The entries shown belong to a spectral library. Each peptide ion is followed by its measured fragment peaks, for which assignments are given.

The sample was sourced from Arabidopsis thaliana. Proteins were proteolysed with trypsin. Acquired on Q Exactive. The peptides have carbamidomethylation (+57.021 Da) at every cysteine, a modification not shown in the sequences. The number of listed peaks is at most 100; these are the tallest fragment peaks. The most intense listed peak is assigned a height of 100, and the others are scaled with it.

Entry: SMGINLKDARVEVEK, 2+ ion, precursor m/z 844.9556
[
> 598.309,6 b_6-H2O+
> 616.310,8 b_6+
> 642.349,8 y_11-NH3++
> 650.866,22 y_11++
> 657.851,18 b_12++
> 693.383,5
> 702.378,4
> 707.394,17
> 727.409,6 y_13-NH3++
> 735.920,37 y_13++
> 757.908,6
> 771.899,29 b_14++
> 780.906,31
> 801.437,7 y_14++
> 812.459,7 y_7-H2O+
> 817.409,7
> 830.473,48 y_7+
> 835.946,52 precursor-H2O++
> 859.438,14 b_8+
> 927.490,9 y_8-H2O+
> 945.502,45 y_8+
> 1073.597,64 y_9+
> 1086.565,8 b_10+
> 1154.617,8
> 1186.680,38 y_10+
> 1283.702,21 y_11-NH3+
> 1300.724,100 y_11+
> 1314.690,24 b_12+
> 1413.760,24 b_13+
> 1470.826,30 y_13+
> 1542.801,21 b_14+
]
How sure: very strong